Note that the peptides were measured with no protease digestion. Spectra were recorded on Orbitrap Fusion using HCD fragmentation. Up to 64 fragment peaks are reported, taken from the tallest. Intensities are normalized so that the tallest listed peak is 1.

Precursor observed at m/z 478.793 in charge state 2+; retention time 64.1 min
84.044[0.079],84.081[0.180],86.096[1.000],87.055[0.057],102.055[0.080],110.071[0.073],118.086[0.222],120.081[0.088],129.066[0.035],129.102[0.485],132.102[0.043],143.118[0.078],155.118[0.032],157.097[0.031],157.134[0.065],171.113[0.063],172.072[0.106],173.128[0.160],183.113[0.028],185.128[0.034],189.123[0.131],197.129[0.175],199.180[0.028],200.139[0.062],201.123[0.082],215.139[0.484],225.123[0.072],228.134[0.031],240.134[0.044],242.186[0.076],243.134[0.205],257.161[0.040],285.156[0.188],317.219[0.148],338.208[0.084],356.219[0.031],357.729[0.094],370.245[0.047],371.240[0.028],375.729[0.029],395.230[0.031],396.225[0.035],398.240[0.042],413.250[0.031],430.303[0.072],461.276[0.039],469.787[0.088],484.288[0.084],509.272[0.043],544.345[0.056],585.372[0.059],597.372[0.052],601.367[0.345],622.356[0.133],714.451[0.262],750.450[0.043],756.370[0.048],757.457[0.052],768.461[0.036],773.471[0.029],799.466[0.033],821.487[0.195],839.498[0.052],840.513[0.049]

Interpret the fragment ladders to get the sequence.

The precursor appears at m/z 478.793 with charge 2+; its neutral mass is 955.571 Da.

The y series goes from the C-terminus, and its starting value is water plus a proton (19.018):
y1 118.086: +99.068 = V
y2 189.123: +71.037 = A
y3 317.219: +128.096 = K
y4 430.303: +113.084 = L/I
y5 544.345: +114.042 = N
y6 601.367: +57.022 = G
y7 714.451: +113.084 = L/I
The last y ion falls 242.13 short of MH+, which corresponds to a gap, perhaps E + L/I, or K + N

The b ladder begins at 1.007 (a proton) and is read from the N-terminus:
b2 243.134: +242.127 = a gap, perhaps E + L/I, or K + N
b3 356.219: +113.085 = L/I
b(n) 768.461: +412.242 = an unassigned stretch
b(n) 839.498: +71.037 = A
From the last b ion to the whole peptide (MH+, less water): 99.07 = V

Together the steps give <242.127>LGNLKAV, with each open stretch written as its mass. L is written for L/I.

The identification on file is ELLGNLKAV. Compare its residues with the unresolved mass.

The gap of 242.127 is EL, calculated 242.127.
The whole peptide comes to 955.570 Da, against 955.571 measured.

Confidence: 99%
Assigned peaks: imm(E-H2O) 84.044, imm(K-NH3) 84.081, imm(L/I) 86.096, imm(N) 87.055, a1+ 102.055, y1+ 118.086, y2-H2O+ 171.113, int(GN) 172.072, y2+ 189.123, int(KA) 200.139, a2+ 215.139, b2-H2O+ 225.123, int(NL) 228.134, int(LK) 242.186, b2+ 243.134, int(LGN) 285.156, y3+ 317.219, b3-H2O+ 338.208, b3+ 356.219, y7++ 357.729, b7-H2O++ 375.729, b4-H2O+ 395.230, int(LLGN) 398.240, int(GNLK) 413.250, y4+ 430.303, prec-H2O++ 469.787, b5-H2O+ 509.272, y5+ 544.345, y6+ 601.367, b6-H2O+ 622.356, y7+ 714.451, b7-H2O+ 750.450, b7+ 768.461, b8-H2O+ 821.487, b8+ 839.498